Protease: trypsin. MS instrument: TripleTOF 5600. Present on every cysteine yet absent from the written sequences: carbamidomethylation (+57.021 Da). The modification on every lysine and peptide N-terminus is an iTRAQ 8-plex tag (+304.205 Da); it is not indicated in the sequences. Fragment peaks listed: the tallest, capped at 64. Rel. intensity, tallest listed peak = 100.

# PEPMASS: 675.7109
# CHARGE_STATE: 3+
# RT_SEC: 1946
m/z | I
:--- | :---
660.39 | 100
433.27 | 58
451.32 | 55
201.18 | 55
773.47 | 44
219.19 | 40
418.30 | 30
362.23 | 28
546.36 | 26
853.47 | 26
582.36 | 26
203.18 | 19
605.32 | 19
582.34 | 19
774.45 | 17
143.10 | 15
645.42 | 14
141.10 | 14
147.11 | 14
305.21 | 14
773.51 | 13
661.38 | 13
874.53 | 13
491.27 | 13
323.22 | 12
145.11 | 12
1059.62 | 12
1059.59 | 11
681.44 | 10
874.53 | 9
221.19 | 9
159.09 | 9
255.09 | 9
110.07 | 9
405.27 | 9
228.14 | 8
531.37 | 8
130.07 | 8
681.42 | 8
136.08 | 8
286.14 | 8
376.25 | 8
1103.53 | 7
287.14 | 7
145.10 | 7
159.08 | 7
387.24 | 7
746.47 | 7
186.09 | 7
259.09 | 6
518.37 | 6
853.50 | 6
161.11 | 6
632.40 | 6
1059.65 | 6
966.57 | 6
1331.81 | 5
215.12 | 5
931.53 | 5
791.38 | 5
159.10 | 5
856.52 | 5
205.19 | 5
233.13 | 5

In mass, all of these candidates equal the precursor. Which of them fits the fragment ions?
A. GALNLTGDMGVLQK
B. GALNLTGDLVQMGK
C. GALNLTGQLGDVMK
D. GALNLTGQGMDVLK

C, GALNLTGQLGDVMK.

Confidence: 0.99
Interpreted peaks:
159.08,int. TG
228.14,int. LN
305.21,cleaved tag
362.23,b1
405.27,a2
433.27,b2
451.32,y1
518.37,a3
546.36,b3
582.36,y2
632.40,a4
660.39,b4
681.42,y3
773.47,b5
853.47,y5
856.52,b6-H2O
874.53,b6
931.53,b7
966.57,y6
1059.62,b8